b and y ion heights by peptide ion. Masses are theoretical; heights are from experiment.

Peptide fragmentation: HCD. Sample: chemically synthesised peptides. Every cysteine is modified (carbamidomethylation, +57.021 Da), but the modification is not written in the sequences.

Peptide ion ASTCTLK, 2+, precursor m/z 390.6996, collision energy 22
147.113 (84) "y1+"
159.076 (310) "b2+"
260.124 (1) "b3+"
260.197 (39) "y2+"
261.141 (6) "y4++"
311.665 (150) "y5++"
355.181 (102) "y6++"
361.245 (73) "y3+"
420.155 (2) "b4+"
521.275 (222) "y4+"
622.323 (999) "y5+"
634.286 (2) "b6+"
709.355 (554) "y6+"

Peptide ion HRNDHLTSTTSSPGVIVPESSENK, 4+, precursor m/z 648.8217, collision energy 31
147.113 (21) "y1+"
261.156 (56) "y2+"
294.167 (10) "b2+"
330.652 (13) "b5++"
387.194 (21) "b6++"
390.198 (16) "y3+"
395.682 (473) "y7++"
408.210 (4) "b3+"
437.718 (20) "b7++"
445.217 (73) "y8++"
446.545 (5) "b12+++"
477.230 (39) "y4+"
478.896 (9) "b13+++"
481.234 (10) "b8++"
497.903 (59) "b14+++"
523.237 (54) "b4+"
530.925 (44) "b15+++"
531.757 (16) "b9++"
564.262 (147) "y5+"
568.620 (22) "b16+++"
582.281 (31) "b10++"
625.797 (48) "b11++"
628.330 (16) "y12++"
660.296 (236) "b5+"
669.313 (206) "b12++"
693.305 (55) "y6+"
717.840 (8) "b13++"
746.350 (691) "b14++"
790.358 (999) "y7+"
795.885 (687) "b15++"
852.427 (251) "b16++"
874.428 (16) "b7+"
889.426 (136) "y8+"
901.961 (35) "b17++"
1002.510 (56) "y9+"
1062.508 (4) "b9+"
1158.600 (6) "y11+"
1250.587 (4) "b11+"
1337.619 (16) "b12+"

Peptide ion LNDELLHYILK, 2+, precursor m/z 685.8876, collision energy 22
147.113 (591) "y1+"
228.134 (449) "b2+"
260.197 (558) "y2+"
343.161 (294) "b3+"
373.281 (225) "y3+"
472.204 (397) "b4+"
514.811 (181) "y8++"
536.344 (577) "y4+"
556.293 (60) "b9++"
572.324 (635) "y9++"
585.288 (314) "b5+"
629.346 (925) "y10++"
673.403 (999) "y5+"
698.372 (249) "b6+"
786.487 (655) "y6+"
835.431 (373) "b7+"
899.571 (464) "y7+"
998.494 (206) "b8+"
1028.614 (243) "y8+"
1111.578 (568) "b9+"
1143.641 (630) "y9+"
1224.662 (552) "b10+"
1257.684 (75) "y10+"

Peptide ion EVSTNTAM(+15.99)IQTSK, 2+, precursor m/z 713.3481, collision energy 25
147.113 (88) "y1+"
229.118 (502) "b2+"
234.145 (266) "y2+"
316.150 (143) "b3+"
335.193 (588) "y3+"
417.198 (44) "b4+"
448.231 (20) "y8++"
463.251 (418) "y4+"
505.253 (224) "y9++"
531.241 (58) "b5+"
555.777 (181) "y10++"
576.335 (305) "y5+"
599.293 (632) "y11++"
632.289 (68) "b6+"
648.827 (52) "y12++"
703.326 (22) "b7+"
723.371 (487) "y6+"
794.408 (824) "y7+"
850.361 (42) "b8+"
895.455 (788) "y8+"
963.445 (53) "b9+"
1009.498 (786) "y9+"
1091.504 (47) "b10+"
1110.546 (379) "y10+"
1192.551 (27) "b11+"
1197.578 (999) "y11+"
1296.646 (6) "y12+"

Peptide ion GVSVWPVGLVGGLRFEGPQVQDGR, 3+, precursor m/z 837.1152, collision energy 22
157.097 (20) "b2+"
175.119 (12) "y1+"
232.140 (12) "y2+"
244.129 (17) "b3+"
343.198 (61) "b4+"
529.277 (100) "b5+"
758.387 (39) "y14++"
892.974 (41) "y17++"
942.508 (18) "y18++"
991.034 (999) "y19++"
1084.074 (444) "y20++"
1133.608 (73) "y21++"
1177.124 (47) "y22++"

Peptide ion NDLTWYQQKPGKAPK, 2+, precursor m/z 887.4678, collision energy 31
147.113 (98) "y1+"
230.077 (550) "b2+"
244.166 (745) "y2+"
315.203 (340) "y3+"
343.161 (490) "b3+"
443.298 (37) "y4+"
444.209 (460) "b4+"
500.319 (55) "y5+"
572.827 (61) "y10++"
597.372 (999) "y6+"
630.288 (109) "b5+"
665.867 (291) "y11++"
716.391 (269) "y12++"
725.467 (303) "y7+"
765.889 (101) "b13++"
772.933 (317) "y13++"
793.352 (105) "b6+"
830.446 (99) "y14++"
853.525 (192) "y8+"
921.410 (53) "b7+"
981.584 (325) "y9+"
1049.469 (62) "b8+"
1144.647 (694) "y10+"
1177.564 (39) "b9+"
1330.727 (446) "y11+"
1431.774 (276) "y12+"
1459.733 (69) "b12+"
1530.770 (146) "b13+"

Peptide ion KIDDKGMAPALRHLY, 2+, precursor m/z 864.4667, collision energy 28
182.081 (501) "y1+"
357.213 (351) "b3+"
472.240 (551) "b4+"
600.335 (497) "b5+"
717.388 (280) "b13++"
743.877 (394) "y13++"
773.930 (646) "b14++"
788.397 (275) "b7+"
800.419 (192) "y14++"
859.434 (456) "b8+"
869.499 (999) "y7+"
940.536 (400) "y8+"
1128.598 (601) "y10+"
1256.693 (297) "y11+"

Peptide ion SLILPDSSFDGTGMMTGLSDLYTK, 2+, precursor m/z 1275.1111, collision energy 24
201.123 (226) "b2+"
248.160 (66) "y2+"
314.207 (873) "b3+"
411.224 (61) "y3+"
427.292 (221) "b4+"
524.308 (58) "y4+"
639.335 (57) "y5+"
726.367 (112) "y6+"
813.435 (38) "b8+"
896.472 (110) "y8+"
997.520 (122) "y9+"
1061.969 (999) "y20++"
1075.531 (31) "b10+"
1118.511 (590) "y21++"
1128.561 (113) "y10+"
1175.053 (52) "y22++"
1233.600 (44) "b12+"
1259.601 (34) "y11+"
1316.622 (115) "y12+"
1417.670 (37) "y13+"
1421.662 (27) "b14+"
1474.692 (153) "y14+"
1589.719 (98) "y15+"
1736.787 (74) "y16+"
1823.819 (70) "y17+"
1823.855 (70) "b18+"
1910.851 (63) "y18+"
1910.887 (63) "b19+"

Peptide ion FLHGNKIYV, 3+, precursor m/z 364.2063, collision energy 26
118.086 (785) "y1+"
199.613 (68) "b3++"
261.160 (189) "b2+"
281.150 (685) "y2+"
349.193 (108) "b6++"
398.219 (294) "b3+"
405.735 (198) "b7++"
415.730 (999) "y7++"
455.240 (208) "b4+"
472.272 (987) "y8++"
487.266 (114) "b8++"
522.329 (112) "y4+"
569.283 (122) "b5+"
693.393 (376) "y6+"
697.378 (372) "b6+"
810.462 (145) "b7+"
830.452 (66) "y7+"

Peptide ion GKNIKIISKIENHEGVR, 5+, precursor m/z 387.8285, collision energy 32
137.597 (6) "y2++"
166.108 (11) "y3++"
175.119 (559) "y1+"
186.124 (498) "b2+"
271.176 (37) "b5++"
274.187 (98) "y2+"
299.159 (297) "y5++"
300.167 (352) "b3+"
318.498 (24) "y8+++"
327.719 (108) "b6++"
328.218 (39) "b9+++"
331.209 (999) "y3+"
356.180 (223) "y6++"
361.196 (36) "y9+++"
365.913 (15) "b10+++"
390.207 (98) "y10+++"
413.251 (234) "b4+"
420.702 (302) "y7++"
427.777 (23) "b8++"
427.902 (114) "y11+++"
446.942 (11) "b12+++"
460.251 (617) "y4+"
465.597 (45) "y12+++"
477.244 (356) "y8++"
491.824 (24) "b9++"
492.628 (14) "b13+++"
508.295 (47) "y13+++"
541.291 (104) "y9++"
584.807 (390) "y10++"
597.310 (155) "y5+"
641.349 (118) "y11++"
654.430 (76) "b6+"
697.891 (34) "y12++"
711.353 (136) "y6+"
761.939 (9) "y13++"
767.514 (24) "b7+"
840.396 (180) "y7+"
854.546 (13) "b8+"
953.480 (115) "y8+"
1081.575 (11) "y9+"
1168.607 (7) "y10+"

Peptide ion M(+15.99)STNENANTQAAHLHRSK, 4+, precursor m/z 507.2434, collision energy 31
147.113 (190) "y1+"
234.145 (68) "y2+"
235.075 (312) "b2+"
320.698 (53) "y5++"
336.122 (61) "b3+"
389.228 (100) "y6++"
390.246 (101) "y3+"
424.746 (127) "y7++"
450.165 (239) "b4+"
460.265 (620) "y8++"
524.294 (362) "y9++"
527.305 (334) "y4+"
574.818 (999) "y10++"
579.208 (445) "b5+"
631.839 (954) "y11++"
640.389 (238) "y5+"
667.358 (409) "y12++"
693.251 (252) "b6+"
724.379 (168) "y13++"
764.288 (117) "b7+"
777.448 (150) "y6+"
848.485 (93) "y7+"
919.522 (122) "y8+"

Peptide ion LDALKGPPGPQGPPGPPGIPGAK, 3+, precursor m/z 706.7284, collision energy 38
147.113 (86) "y1+"
218.150 (62) "y2+"
229.118 (85) "b2+"
275.171 (85) "y3+"
300.155 (45) "b3+"
320.195 (22) "y7++"
368.721 (117) "y8++"
372.224 (999) "y4+"
413.239 (39) "b4+"
425.245 (13) "b9++"
445.758 (83) "y10++"
485.308 (21) "y5+"
494.285 (232) "y11++"
541.334 (16) "b5+"
542.330 (22) "y6+"
566.311 (17) "b12++"
598.356 (50) "b6+"
635.351 (12) "y14++"
639.382 (142) "y7+"
695.409 (32) "b7+"
712.388 (20) "y16++"
736.435 (282) "y8+"
760.915 (60) "y17++"
792.461 (13) "b8+"
793.457 (139) "y9+"
849.483 (125) "b9+"
890.509 (286) "y10+"
987.562 (125) "y11+"
1044.584 (94) "y12+"
1074.594 (18) "b11+"
1131.616 (62) "b12+"
1423.769 (23) "y16+"
1520.822 (16) "y17+"

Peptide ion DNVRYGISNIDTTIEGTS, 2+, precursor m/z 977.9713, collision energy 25
106.050 (38) "y1+"
207.098 (363) "y2+"
230.077 (151) "b2+"
264.119 (185) "y3+"
329.146 (98) "b3+"
393.162 (816) "y4+"
485.247 (369) "b4+"
506.246 (385) "y5+"
510.249 (57) "b9++"
566.791 (160) "b10++"
607.293 (184) "y6+"
624.304 (322) "b11++"
648.310 (240) "b5+"
674.828 (324) "b12++"
705.331 (155) "b6+"
708.341 (183) "y7+"
725.352 (313) "b13++"
781.894 (220) "b14++"
818.416 (999) "b7+"
823.368 (121) "y8+"
846.415 (451) "b15++"
874.926 (285) "b16++"
905.448 (279) "b8+"
925.450 (489) "b17++"
1019.490 (366) "b9+"
1132.575 (875) "b10+"
1247.601 (460) "b11+"
1348.649 (372) "b12+"
1449.697 (237) "b13+"
1562.781 (194) "b14+"